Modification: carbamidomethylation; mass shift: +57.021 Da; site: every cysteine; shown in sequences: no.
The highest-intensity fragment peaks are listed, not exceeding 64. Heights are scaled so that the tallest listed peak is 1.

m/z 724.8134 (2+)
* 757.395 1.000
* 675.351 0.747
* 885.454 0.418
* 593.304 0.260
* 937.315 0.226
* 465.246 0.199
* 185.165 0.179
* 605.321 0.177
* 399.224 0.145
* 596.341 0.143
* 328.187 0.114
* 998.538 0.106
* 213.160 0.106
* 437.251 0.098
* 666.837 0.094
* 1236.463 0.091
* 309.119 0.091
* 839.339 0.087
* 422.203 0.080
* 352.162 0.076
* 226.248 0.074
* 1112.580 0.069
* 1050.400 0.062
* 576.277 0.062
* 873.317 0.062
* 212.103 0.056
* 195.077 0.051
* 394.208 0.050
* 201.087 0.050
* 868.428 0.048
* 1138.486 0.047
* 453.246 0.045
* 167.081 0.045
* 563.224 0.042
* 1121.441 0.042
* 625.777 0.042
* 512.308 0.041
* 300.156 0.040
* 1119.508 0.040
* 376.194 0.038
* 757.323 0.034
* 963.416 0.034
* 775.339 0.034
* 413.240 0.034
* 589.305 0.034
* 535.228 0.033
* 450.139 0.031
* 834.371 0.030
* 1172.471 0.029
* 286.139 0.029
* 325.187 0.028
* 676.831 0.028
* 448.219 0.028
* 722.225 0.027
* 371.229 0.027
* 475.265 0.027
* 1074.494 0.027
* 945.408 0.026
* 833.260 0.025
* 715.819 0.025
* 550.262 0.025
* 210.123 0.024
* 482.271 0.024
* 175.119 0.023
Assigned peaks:
722.225  y5+
937.315  y7+
1050.400  y8+
1121.441  y9+
1236.463  y10+
213.160  b2+
328.187  b3+
399.224  b4+
512.308  b5+
833.260  y6-NH3+
839.339  y7-H3PO4+
873.317  y7-CH4SO+
1138.486  y10-H3PO4+
1172.471  y10-CH4SO+
185.165  a2+
371.229  a4+
Match: LVDAISQM(+15.99)NS(+79.97)M(+15.99)K
Confidence in the match: good
Mods: oxidation on M8, phosphorylation on S10 and oxidation on M11
Formula: C55H98N15O24PS2
Calculated mass: 1447.6088 Da
Precursor error: +2.4 ppm
Share of listed intensity explained: 21%
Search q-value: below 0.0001
Stretches of unproven order: L1-V2, S6-Q7, M8-K12

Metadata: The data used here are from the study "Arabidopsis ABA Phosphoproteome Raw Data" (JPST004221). The sample under study is from Arabidopsis thaliana. Recorded for this sample: strain: Col-0; genotype: wild type; material: shoot; treatment: abscisic acid (ABA); dose: 50 µM; time: 90 min; extract: phosphopeptide enrichment (HAMMOC). The proteins were cleaved with trypsin. MS/MS on Q Exactive, fragmentation by HCD.